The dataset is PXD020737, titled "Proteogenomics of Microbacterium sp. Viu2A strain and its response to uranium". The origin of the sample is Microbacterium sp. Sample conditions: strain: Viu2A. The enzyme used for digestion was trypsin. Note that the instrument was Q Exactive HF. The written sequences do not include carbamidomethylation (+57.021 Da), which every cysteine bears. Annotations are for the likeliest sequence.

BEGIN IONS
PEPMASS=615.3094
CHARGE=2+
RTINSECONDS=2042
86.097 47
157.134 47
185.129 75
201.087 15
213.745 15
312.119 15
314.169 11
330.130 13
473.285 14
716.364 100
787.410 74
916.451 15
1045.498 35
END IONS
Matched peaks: 473.285 -> y4 | 716.364 -> y7 +GAD | 787.410 -> y8 +A | 916.451 -> y9 +E | 1045.498 -> y10 +E | 185.129 -> b2 +LA | 314.169 -> b3 +E | 157.134 -> a2 | 201.087 -> internal AE | 312.119 -> internal AEE-H2O | 330.130 -> internal AEE | 86.097 -> Imm-L/I
Call: LAEEAGADANLR
Certainty: 90%
Mods: none | Formula: C50H84N16O20 | Monoisotopic mass: 1228.6048 Da | Explained intensity: 97% | Bond coverage: 5 of 11 | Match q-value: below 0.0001 | Measured neutral mass: 1228.604 Da | Order taken from the database: L1-A2, G6-D8, A9-R12